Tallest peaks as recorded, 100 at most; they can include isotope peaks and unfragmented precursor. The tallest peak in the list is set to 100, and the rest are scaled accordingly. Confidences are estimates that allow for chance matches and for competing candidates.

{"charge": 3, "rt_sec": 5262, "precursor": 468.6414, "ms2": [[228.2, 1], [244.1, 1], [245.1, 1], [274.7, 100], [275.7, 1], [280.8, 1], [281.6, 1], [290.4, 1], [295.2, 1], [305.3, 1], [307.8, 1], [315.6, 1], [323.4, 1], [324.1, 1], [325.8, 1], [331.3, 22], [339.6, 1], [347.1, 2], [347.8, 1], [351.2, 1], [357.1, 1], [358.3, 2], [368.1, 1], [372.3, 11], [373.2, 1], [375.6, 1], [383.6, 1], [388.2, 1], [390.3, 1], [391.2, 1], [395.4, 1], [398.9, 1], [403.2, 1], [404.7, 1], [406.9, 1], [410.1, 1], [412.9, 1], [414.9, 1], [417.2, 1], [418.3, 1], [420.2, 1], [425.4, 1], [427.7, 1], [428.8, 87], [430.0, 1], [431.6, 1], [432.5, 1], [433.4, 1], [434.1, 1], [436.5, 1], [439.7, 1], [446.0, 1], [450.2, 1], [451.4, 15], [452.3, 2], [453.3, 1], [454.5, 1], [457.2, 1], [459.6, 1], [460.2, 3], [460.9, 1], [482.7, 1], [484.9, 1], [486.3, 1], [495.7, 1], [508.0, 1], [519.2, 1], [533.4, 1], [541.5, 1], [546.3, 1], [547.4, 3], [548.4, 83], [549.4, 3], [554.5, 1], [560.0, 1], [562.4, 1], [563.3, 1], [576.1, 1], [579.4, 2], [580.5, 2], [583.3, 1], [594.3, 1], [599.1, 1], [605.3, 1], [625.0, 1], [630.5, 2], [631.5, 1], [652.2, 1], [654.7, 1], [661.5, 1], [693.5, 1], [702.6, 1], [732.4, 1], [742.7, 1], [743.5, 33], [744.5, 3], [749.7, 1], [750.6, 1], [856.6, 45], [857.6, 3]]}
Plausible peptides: {"(+304.21)-IDPLLPK(+304.21)": "99%"}
Modifications: a TMTpro tag on the N-terminus and a TMTpro tag on K7 | Elemental formula: C54[13C]14H116N10[15N]4O16 | Calculated mass: 1402.9045 Da | Share of listed intensity explained: 87% | Bond coverage: 3 of 6 | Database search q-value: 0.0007 | Protein's organism: Homo sapiens | Observed mass: 1402.902 Da | Residues whose order the peaks leave open: I1-L4
Peak labels:
ion	m/z
y2^2	274.7
y3^2	331.3
b4^2	372.3
b5^2	428.8
y1	451.4
y1 13C	452.3
y2	548.4
y2 13C	549.4
b4	743.5
b4 13C	744.5
b5	856.6
b5 13C	857.6

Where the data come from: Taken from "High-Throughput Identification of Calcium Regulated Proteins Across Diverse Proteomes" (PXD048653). The sample was sourced from Homo sapiens. Conditions of this sample: strain: HEK293T; material: cell lysate, soluble fraction after heating; treatment: thermal gradient 42-62 °C (PISA); fraction: 2. The proteins were cleaved with trypsin. Which instrument and fragmentation? Orbitrap Eclipse and CID. The fragment scans are low resolution (about ±0.5 m/z).